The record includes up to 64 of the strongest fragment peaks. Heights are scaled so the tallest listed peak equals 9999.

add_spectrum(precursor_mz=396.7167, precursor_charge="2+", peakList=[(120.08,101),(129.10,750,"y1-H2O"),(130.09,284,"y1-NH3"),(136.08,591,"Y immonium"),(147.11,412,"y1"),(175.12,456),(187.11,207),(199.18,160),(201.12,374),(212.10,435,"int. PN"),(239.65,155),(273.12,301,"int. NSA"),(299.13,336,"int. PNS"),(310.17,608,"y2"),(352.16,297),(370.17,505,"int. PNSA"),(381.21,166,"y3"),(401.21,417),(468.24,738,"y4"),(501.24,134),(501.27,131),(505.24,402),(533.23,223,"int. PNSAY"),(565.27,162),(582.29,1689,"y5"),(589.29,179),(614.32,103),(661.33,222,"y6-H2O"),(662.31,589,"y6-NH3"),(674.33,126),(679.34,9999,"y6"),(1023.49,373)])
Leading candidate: IPNSAYK
Est. probability: 99%
Modified residues: none
Monoisotopic mass: 791.4178 Da
Precursor error: +1.4 ppm
Backbone bonds with an ion: 6 of 6
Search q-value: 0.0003
Precursor neutral mass: 791.419 Da

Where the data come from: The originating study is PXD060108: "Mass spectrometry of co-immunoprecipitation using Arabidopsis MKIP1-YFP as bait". Species of origin: Arabidopsis thaliana. Conditions of this sample: strain: Col-0; extract: anti-YFP co-immunoprecipitate. The protein sample was treated with trypsin for digestion. Instrument | Q Exactive. The software merged each recognised isotope cluster into one peak at charge 1.